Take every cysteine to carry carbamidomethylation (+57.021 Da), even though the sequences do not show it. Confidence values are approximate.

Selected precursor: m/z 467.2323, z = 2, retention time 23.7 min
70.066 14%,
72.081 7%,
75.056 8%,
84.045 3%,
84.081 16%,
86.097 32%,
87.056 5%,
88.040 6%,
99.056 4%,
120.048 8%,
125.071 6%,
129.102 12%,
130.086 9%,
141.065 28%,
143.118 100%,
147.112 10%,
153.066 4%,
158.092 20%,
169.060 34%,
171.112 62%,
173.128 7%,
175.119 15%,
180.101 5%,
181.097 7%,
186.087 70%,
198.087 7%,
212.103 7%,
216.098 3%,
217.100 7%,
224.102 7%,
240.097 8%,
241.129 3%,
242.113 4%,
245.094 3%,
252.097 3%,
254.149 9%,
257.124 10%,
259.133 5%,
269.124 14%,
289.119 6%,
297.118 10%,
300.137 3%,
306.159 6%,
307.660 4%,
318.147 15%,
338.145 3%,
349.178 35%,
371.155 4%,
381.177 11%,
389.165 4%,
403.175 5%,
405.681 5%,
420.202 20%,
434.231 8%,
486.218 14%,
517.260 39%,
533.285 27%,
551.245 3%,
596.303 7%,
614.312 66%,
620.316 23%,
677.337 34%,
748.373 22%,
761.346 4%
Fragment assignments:
  175.12 y1
  306.16 y2
  420.20 y3
  533.29 y4
  620.32 y5
  677.34 y6
  748.37 y7
  186.09 b2
  257.12 b3
  403.18 y3-NH3
  169.06 b2-NH3
  240.10 b3-NH3
  297.12 b4-NH3
  158.09 a2
  198.09 internal-AGS-H2O
  216.10 internal-AGS
  86.10 Imm-L/I
  87.06 Imm-N
Interpretation: ANAGSLNMR
Conf.: confident, 99%
Other possibilities: -
Modifications: none; Calculated mass: 932.4498 Da; Mass error: +0.3 ppm; Matched intensity: 37%; Bond coverage: 7 of 8; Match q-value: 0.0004; Taxon: Sparus aurata; Neutral mass: 932.450 Da; Order not fixed by the main ion series: A1-N2

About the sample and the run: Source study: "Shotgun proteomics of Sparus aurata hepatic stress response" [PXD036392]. Taxon: Sparus aurata. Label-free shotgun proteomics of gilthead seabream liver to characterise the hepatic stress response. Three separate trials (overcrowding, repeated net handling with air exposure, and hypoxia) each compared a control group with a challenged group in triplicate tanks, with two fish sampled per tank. For digestion, trypsin was used. Tandem mass spectra were obtained on Q Exactive.